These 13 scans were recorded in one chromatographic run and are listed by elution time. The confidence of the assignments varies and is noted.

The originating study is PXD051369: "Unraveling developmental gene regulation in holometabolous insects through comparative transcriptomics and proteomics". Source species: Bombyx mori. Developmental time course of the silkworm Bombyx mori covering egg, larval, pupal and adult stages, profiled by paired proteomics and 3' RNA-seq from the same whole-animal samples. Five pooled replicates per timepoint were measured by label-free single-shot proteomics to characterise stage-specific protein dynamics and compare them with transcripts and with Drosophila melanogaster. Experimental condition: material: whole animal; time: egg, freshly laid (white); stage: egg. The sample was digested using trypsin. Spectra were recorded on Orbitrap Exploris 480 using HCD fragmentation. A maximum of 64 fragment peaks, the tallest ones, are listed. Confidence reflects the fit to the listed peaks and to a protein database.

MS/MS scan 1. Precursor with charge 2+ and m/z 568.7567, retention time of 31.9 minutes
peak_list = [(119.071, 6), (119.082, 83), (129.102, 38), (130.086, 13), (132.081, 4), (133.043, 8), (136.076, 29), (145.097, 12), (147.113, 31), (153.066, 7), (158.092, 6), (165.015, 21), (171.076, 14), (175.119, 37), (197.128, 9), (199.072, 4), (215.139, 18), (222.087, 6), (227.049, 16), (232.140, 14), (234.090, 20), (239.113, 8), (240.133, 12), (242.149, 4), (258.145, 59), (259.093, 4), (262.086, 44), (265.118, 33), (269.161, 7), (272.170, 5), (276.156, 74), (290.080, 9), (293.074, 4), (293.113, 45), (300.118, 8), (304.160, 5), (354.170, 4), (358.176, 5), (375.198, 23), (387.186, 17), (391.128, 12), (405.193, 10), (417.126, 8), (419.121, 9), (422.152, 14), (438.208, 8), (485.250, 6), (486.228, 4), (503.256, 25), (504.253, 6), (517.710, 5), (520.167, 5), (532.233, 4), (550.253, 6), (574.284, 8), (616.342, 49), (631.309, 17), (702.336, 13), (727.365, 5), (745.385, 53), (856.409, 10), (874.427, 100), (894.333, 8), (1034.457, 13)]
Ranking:
* TC(+57.02)EELQAER via the M+1 peak (99%)
Mods: carbamidomethylation on C2; Calculated mass: 1134.4975 Da; Bond coverage: 8 of 8; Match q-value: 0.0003; Residues whose order the peaks leave open: none
Ions assigned:
ion	m/z
y1	175.119
y2	304.160
y3	375.198
y4	503.256
y5	616.342
y6	745.385
y7	874.427
y8	1034.457
b2	262.086
b3	391.128
b4	520.167
y1-NH3	158.092
y3-NH3	358.176
y4-H2O	485.250
y4-NH3	486.228
y6-H2O	727.365
y7-H2O	856.409
a2	234.090
internal-C(+57.02)EE	419.121
C(cam) immonium	133.043

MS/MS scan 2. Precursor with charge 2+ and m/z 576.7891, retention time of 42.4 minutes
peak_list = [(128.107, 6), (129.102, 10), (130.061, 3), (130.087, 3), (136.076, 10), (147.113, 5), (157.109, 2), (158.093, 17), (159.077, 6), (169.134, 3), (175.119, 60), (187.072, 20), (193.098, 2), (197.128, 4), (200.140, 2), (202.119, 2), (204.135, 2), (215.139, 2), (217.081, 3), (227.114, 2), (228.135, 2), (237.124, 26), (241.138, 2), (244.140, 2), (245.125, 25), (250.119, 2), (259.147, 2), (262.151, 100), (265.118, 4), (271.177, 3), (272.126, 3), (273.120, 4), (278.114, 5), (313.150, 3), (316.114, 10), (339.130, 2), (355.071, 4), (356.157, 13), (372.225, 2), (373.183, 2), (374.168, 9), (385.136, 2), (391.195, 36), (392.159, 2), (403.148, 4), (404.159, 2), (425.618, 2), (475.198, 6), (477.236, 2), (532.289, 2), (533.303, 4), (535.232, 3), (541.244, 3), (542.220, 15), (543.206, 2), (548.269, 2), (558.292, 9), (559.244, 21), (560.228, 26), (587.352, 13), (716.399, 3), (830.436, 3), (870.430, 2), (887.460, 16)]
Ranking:
* TYGNEPLTTR via the M+1 peak (99%)
Mods: none; Calculated mass: 1150.5619 Da; Bond coverage: 5 of 9; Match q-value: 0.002; Source protein: Oxidation resistance protein 1 (100271726, A0A8R2R4I4); Species: Bombyx mori; Residues whose order the peaks leave open: T1-Y2, P6-T9
Ions assigned:
ion	m/z
y1	175.119
y5	587.352
y6	716.399
y7	830.436
y8	887.460
b2	265.118
y1-H2O	157.109
y1-NH3	158.093
y8-NH3	870.430
a2	237.124
Y immonium	136.076

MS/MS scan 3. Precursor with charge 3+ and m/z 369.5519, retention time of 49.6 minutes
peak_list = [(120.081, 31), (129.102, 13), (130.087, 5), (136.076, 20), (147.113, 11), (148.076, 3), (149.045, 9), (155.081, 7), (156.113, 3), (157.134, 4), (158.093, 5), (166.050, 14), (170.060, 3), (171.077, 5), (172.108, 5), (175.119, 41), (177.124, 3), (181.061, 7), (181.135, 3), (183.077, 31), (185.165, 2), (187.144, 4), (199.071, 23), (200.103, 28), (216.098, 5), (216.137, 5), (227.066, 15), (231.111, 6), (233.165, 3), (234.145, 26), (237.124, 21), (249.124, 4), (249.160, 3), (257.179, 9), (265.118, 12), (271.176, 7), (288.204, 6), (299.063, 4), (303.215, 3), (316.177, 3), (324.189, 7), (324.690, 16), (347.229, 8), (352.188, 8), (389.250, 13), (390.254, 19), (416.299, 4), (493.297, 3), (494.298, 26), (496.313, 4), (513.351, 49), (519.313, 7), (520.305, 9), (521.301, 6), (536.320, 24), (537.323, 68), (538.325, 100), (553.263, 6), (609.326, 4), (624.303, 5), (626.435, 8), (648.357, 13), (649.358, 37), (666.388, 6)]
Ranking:
* SQTYIPLKR via the M+1 peak (99%)
Mods: none; Calculated mass: 1104.6291 Da; Bond coverage: 6 of 8; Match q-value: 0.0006; Source protein: PABS domain-containing protein (A0A8R1WG68); Species: Bombyx mori; Residues whose order the peaks leave open: S1-Q2, T3-Y4
Ions assigned:
ion	m/z
y1	175.119
y2	303.215
y3	416.299
y4	513.351
y4(2+)	257.179
y5	626.435
b2	216.098
y1-NH3	158.093
b2-NH3	199.071
Y immonium	136.076

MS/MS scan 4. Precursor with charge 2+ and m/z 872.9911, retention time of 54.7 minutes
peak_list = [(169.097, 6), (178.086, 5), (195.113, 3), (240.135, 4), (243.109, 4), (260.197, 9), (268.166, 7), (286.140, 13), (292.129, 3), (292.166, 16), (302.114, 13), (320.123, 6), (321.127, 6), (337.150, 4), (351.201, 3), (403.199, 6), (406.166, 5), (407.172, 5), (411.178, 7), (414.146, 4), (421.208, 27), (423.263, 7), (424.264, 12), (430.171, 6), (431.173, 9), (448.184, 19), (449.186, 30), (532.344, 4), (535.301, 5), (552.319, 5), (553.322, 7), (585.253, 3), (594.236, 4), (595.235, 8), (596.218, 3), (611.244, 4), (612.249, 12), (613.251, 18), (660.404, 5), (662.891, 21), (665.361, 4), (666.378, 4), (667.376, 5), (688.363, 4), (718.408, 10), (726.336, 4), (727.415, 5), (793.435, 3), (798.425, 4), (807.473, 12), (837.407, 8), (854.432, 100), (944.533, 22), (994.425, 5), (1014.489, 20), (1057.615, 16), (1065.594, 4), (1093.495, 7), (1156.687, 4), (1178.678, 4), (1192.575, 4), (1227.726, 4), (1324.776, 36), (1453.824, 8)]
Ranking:
* YKEPAVIHFQSK(+57.02)LK (75%)
Ions assigned:
ion	m/z
y2	260.197
y4	532.344
y5	660.404
y6	807.473
y7	944.533
y8	1057.615
y9	1156.687
y10	1227.726
y11	1324.776
y11(2+)	662.891
y12	1453.824
y12(2+)	727.415
b2	292.166
b3	421.208
b6	688.363
y12-H2O(2+)	718.408
b3-H2O	403.199
internal-PAV	268.166

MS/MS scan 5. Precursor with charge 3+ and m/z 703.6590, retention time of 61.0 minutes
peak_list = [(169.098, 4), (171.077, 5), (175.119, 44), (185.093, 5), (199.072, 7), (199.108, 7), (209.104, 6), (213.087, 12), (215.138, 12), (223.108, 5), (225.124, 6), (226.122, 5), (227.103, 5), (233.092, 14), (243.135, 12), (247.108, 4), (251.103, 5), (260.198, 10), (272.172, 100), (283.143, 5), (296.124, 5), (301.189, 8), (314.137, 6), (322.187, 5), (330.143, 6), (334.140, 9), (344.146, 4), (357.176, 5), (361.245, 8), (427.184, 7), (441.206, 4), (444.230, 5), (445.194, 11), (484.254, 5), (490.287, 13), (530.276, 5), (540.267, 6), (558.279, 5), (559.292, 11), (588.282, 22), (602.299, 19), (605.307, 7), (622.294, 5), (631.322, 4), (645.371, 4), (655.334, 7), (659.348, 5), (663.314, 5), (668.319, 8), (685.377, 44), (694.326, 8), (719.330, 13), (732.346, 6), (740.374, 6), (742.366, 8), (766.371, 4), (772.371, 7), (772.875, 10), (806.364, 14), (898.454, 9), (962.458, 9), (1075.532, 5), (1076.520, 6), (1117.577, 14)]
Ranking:
* YSTPDPEGGQLGVSPHM(+15.99)YR via the M+2 peak (75%)
* YSTPDPEGGQLGVSPH(+15.99)MYR via the M+2 peak (10%)
Too few site-determining ions to place the modification firmly.
Source protein: Ubiquitin carboxyl-terminal hydrolase (A0A8R2AHL9); Species: Bombyx mori
Ions assigned, assuming the first:
ion	m/z
y1	175.119
y5	719.330
y6	806.364
y8	962.458
y9	1075.532
y10(2+)	602.299
y14(2+)	772.371
b2	251.103
y4-CH4SO	558.279
y5-CH4SO	655.334
y6-CH4SO	742.366
y8-CH4SO	898.454
y11-NH3(2+)	622.294
y14-CH4SO(2+)	740.374
b2-H2O	233.092
b3-H2O	334.140
a2	223.108
internal-TPD-H2O	296.124
internal-TPD	314.137
y14(2+)+i	772.875

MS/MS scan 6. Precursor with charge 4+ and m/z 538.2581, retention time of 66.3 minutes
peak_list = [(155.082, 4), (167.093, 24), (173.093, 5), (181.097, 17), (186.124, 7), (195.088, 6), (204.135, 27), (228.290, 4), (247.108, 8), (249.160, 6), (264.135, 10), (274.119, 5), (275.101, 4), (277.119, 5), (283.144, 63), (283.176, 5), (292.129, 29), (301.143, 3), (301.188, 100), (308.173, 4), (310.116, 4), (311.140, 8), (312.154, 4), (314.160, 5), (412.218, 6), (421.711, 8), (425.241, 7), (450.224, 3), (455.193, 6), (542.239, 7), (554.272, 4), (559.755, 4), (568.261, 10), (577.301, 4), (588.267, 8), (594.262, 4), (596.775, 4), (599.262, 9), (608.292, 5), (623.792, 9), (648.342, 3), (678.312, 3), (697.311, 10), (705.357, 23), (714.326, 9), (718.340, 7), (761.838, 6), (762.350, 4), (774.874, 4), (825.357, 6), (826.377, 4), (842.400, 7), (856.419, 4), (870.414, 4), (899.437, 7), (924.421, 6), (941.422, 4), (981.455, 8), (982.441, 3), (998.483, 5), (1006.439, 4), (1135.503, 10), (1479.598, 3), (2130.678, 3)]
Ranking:
* FYQYIH(+57.02)DQVGHGAFEPGK (60%)
* FYQYIHD(+57.02)QVGHGAFEPGK (10%)
Too few site-determining ions to place the modification firmly.
Ions assigned, assuming the first:
ion	m/z
y2	204.135
y3	301.188
y5	577.301
y6	648.342
y7	705.357
y8(2+)	421.711
y9	899.437
y9(2+)	450.224
y13(2+)	718.340
y14(2+)	774.874
y15(2+)	856.419
b2	311.140
y2-H2O	186.124
y3-H2O	283.176
y4-H2O	412.218
b7-H2O	1006.439
b11-H2O(2+)	714.326
a2	283.144
internal-PG	155.082
internal-GH-CO	167.093
internal-GH	195.088
internal-YQ-CO	264.135
internal-FE	277.119
internal-YQ	292.129
internal-IH(+57.02)	308.173
internal-H(+57.02)D	310.116
internal-YQY	455.193

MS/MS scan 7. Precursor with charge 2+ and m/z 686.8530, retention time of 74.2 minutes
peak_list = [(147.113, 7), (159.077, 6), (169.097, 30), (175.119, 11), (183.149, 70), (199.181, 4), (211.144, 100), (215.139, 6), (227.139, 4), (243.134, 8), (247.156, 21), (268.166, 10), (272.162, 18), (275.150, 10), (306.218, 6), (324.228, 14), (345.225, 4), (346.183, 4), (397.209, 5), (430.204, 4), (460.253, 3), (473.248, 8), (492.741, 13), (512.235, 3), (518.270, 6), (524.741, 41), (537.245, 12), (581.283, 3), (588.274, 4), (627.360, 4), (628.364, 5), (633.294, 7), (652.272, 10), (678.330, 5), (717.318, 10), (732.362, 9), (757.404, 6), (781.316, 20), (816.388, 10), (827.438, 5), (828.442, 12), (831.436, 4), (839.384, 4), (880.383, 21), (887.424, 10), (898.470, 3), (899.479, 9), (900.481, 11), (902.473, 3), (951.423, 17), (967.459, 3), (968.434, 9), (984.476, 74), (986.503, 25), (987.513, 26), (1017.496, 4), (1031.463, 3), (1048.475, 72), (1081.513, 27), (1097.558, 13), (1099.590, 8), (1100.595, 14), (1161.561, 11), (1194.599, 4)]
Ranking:
* LPLPAVEDTM(+15.99)NR via the M+1 peak (99%)
Mods: oxidation on M10; Calculated mass: 1370.6864 Da; Bond coverage: 8 of 11; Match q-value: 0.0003; Source protein: carnitine O-palmitoyltransferase (101737109, A0A8R2AIX3); Species: Bombyx mori; Residues whose order the peaks leave open: L1-P2, T9-N11
Ions assigned:
ion	m/z
y1	175.119
y4	537.245
y5	652.272
y6	781.316
y7	880.383
y8	951.423
y9	1048.475
y9(2+)	524.741
y10	1161.561
y10(2+)	581.283
b2	211.144
b3	324.228
y4-CH4SO	473.248
y5-CH4SO	588.274
y6-CH4SO	717.318
y7-CH4SO	816.388
y8-CH4SO	887.424
y9-CH4SO	984.476
y9-CH4SO(2+)	492.741
y10-CH4SO	1097.558
b3-H2O	306.218
a2	183.149
internal-PA	169.097
internal-PAV	268.166
internal-PAVE	397.209
internal-PAVED	512.235

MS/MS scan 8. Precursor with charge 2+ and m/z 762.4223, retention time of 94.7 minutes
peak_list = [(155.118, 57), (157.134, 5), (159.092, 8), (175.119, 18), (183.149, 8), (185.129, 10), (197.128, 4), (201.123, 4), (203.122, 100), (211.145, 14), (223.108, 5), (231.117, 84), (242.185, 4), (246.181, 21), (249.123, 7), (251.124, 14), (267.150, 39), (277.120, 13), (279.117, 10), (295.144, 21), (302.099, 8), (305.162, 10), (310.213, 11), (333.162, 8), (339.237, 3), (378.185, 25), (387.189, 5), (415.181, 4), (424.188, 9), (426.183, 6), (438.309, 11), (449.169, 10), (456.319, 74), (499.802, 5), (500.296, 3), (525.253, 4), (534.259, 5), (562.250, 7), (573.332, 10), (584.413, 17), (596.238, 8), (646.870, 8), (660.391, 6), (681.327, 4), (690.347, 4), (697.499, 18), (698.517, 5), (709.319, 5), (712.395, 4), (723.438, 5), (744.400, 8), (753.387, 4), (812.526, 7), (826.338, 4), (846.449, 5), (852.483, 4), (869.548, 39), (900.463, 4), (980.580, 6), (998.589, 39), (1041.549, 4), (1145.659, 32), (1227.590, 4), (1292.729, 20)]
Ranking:
* VMFFEGDIKPIVK via the M+1 peak (99%)
Mods: none; Calculated mass: 1521.8265 Da; Bond coverage: 10 of 12; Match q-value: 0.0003; Source protein: Heparanase (A0A8R1WL61); Species: Bombyx mori; Residues whose order the peaks leave open: P10-I11, V12-K13
Ions assigned:
ion	m/z
y2	246.181
y4	456.319
y5	584.413
y6	697.499
y7	812.526
y8	869.548
y9	998.589
y9(2+)	499.802
y10	1145.659
y10(2+)	573.332
y11	1292.729
y11(2+)	646.870
y12(2+)	712.395
b2	231.117
b3	378.185
b4	525.253
b7	826.338
y4-H2O	438.309
y9-H2O	980.580
a2	203.122
internal-PI-CO	183.149
internal-PI	211.145
internal-IK	242.185
internal-FE-CO	249.123
internal-MF-CO	251.124
internal-FF-CO	267.150
internal-FE	277.120
internal-MF	279.117
internal-FF	295.144
internal-EGD	302.099
internal-PIV	310.213
internal-IKP	339.237
internal-EGDI	415.181
internal-FFE	424.188
internal-MFF	426.183
internal-FEGD	449.169

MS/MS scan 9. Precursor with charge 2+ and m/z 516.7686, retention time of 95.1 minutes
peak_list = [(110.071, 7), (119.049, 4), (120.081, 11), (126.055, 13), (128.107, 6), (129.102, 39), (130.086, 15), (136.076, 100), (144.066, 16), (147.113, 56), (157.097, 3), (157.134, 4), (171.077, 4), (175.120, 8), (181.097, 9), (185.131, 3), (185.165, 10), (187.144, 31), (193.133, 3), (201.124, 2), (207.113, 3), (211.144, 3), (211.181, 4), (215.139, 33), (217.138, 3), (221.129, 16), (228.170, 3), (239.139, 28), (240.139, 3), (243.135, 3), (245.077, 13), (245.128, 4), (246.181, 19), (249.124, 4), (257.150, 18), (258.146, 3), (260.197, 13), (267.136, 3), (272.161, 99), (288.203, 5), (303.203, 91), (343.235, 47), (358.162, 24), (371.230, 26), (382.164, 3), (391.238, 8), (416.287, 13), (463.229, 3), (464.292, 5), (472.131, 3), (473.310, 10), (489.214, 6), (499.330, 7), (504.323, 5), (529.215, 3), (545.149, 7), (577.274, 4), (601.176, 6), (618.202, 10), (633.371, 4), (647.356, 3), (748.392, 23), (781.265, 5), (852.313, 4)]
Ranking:
* (+42.01)-EIDELMLK (80%)
Ions assigned:
ion	m/z
y1	147.113
y2	260.197
y3	391.238
y4	504.323
y5	633.371
y6	748.392
b4	529.215
y1-H2O	129.102
y1-NH3	130.086
b2-H2O	267.136
b3-H2O	382.164
a1	144.066
a2	257.150

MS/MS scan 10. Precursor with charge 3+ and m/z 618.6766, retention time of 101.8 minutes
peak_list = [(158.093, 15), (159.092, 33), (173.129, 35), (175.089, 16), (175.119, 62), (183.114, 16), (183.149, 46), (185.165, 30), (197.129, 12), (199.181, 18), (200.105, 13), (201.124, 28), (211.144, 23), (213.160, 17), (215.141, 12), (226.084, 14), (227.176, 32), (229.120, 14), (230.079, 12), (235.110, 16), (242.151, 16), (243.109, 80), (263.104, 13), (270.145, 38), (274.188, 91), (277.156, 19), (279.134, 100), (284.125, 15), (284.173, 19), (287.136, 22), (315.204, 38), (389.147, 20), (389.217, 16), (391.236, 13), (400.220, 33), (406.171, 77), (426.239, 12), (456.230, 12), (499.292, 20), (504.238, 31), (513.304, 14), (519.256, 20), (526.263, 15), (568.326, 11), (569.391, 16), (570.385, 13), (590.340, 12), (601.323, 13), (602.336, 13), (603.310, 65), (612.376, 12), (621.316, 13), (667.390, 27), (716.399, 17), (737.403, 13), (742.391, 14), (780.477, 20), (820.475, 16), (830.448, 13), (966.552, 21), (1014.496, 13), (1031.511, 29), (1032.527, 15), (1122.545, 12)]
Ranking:
* ISAQLVPISNNLVDDVR via the M+1 peak (99%)
Mods: none; Calculated mass: 1852.0054 Da; Bond coverage: 12 of 16; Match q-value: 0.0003; Residues whose order the peaks leave open: I1-S2, A3-Q4, P7-I8, S9-N10
Ions assigned:
ion	m/z
y1	175.119
y2	274.188
y3	389.217
y4	504.238
y5	603.310
y6	716.399
y7	830.448
y9	1031.511
b2	201.124
b4	400.220
b5	513.304
b6	612.376
y1-NH3	158.093
y9-NH3	1014.496
b2-H2O	183.114
a2	173.129
internal-SAQ	287.136
internal-PISNN	526.263

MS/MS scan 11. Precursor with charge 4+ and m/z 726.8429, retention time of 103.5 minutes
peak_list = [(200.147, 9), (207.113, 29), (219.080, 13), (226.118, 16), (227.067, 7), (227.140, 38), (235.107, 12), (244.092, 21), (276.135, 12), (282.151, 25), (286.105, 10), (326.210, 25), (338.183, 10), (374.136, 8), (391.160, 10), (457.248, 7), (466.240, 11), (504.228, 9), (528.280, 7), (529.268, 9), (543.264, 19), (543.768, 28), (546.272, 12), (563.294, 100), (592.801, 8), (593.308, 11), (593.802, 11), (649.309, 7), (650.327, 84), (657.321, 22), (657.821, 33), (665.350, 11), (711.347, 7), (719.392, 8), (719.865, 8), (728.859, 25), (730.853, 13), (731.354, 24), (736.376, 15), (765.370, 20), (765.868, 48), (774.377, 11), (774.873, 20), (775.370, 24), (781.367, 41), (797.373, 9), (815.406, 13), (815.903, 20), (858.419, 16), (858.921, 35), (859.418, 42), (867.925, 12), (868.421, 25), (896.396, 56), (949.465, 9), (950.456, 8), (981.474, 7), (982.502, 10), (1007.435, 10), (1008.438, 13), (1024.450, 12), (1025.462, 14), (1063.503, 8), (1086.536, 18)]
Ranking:
* (+42.01)-AIVMAHAPDHVEFSVSFQDMSPQYR (85%)
Mods: acetylation on the N-terminus; Calculated mass: 2903.3371 Da; Bond coverage: 18 of 24; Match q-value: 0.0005; Residues whose order the peaks leave open: A1-I2, P8-H10, V15-F17, Y24-R25
Ions assigned:
ion	m/z
y2	338.183
y3	466.240
y4	563.294
y4(2+)	282.151
y5	650.327
y6	781.367
y7	896.396
y8	1024.450
b2	227.140
b3	326.210
b4	457.248
b5	528.280
b6	665.350
b7	736.376
b10(2+)	543.264
b11(2+)	592.801
b12(2+)	657.321
b13(2+)	730.853
b14(2+)	774.377
y4-NH3	546.272
y8-NH3	1007.435
b14-H2O(2+)	765.370
b16-H2O(2+)	858.419
internal-FS-CO	207.113
internal-MS	219.080
internal-PQ	226.118
internal-FS	235.107
internal-QD	244.092
internal-FQ	276.135
internal-FQD	391.160
b11(2+)+i	593.308
b12(2+)+i	657.821
y8-NH3+i	1008.438
y8+i	1025.462

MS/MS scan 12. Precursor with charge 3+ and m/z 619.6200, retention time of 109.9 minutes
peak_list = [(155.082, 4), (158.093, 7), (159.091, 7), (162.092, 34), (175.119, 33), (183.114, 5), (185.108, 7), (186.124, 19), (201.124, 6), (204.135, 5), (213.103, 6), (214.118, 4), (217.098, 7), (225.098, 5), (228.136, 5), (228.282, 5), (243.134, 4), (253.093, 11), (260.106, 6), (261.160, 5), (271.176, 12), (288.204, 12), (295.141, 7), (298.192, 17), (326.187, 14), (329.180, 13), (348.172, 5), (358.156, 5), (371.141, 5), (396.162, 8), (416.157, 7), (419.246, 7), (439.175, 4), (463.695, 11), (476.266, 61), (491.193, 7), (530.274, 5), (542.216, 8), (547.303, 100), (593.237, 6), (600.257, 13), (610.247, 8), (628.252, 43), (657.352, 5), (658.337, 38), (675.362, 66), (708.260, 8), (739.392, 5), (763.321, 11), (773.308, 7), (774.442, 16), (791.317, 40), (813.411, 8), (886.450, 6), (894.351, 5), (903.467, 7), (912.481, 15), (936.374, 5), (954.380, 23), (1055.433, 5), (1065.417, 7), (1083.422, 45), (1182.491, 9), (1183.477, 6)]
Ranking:
* (+42.01)-FWDHYYEVQAGMLR (80%)
Ions assigned:
ion	m/z
y1	175.119
y2	288.204
y3	419.246
y4	476.266
y5	547.303
y6	675.362
y8	903.467
b3	491.193
b4	628.252
b5	791.317
b5(2+)	396.162
b6	954.380
b7	1083.422
b7(2+)	542.216
b8	1182.491
y1-NH3	158.093
y2-NH3	271.176
y5-NH3	530.274
y6-NH3	658.337
y8-NH3	886.450
b2-H2O	358.156
b4-H2O	610.247
b5-H2O	773.308
b6-H2O	936.374
b7-H2O	1065.417
a1	162.092
a2	348.172
a4	600.257
a5	763.321
a7	1055.433
internal-DH-CO	225.098
internal-VQ	228.136
internal-DH	253.093
internal-AGM	260.106
internal-DHY	416.157
internal-WDH	439.175
internal-HYYE	593.237
W immonium	159.091

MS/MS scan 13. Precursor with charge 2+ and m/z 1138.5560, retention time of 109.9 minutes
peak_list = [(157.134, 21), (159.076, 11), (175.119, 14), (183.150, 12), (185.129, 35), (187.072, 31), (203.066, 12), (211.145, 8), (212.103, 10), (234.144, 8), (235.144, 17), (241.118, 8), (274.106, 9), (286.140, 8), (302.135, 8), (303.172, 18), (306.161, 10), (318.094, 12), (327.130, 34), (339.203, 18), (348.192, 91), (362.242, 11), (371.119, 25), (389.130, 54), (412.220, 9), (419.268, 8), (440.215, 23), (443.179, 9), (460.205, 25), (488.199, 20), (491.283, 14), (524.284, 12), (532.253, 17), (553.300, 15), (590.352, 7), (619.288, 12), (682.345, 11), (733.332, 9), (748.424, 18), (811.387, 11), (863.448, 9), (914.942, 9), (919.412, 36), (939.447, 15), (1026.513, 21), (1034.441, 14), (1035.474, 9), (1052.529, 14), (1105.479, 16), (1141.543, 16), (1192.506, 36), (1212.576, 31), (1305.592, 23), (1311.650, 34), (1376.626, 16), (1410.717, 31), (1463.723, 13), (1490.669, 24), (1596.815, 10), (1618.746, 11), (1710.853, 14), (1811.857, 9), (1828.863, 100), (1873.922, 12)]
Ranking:
* AIYVPLQNALSADWNSPEMR via the M+1 peak (90%)
Mods: none; Calculated mass: 2274.1103 Da; Bond coverage: 16 of 19; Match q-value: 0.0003; Source protein: SUMO-1 activating enzyme (733026, Q1HPK7); Species: Bombyx mori; Residues whose order the peaks leave open: A1-I2, P5-L6, P17-E18
Ions assigned:
ion	m/z
y1	175.119
y2	306.161
y4	532.253
y5	619.288
y6	733.332
y7	919.412
y8	1034.441
y9	1105.479
y10	1192.506
y11	1305.592
y12	1376.626
y13	1490.669
y14	1618.746
y16	1828.863
y16(2+)	914.942
b2	185.129
b3	348.192
y16-NH3	1811.857
a2	157.134
internal-SA	159.076
internal-PL-CO	183.150
internal-AD	187.072
internal-PL	211.145
internal-SAD	274.106
internal-PLQ	339.203
internal-PLQNA	524.284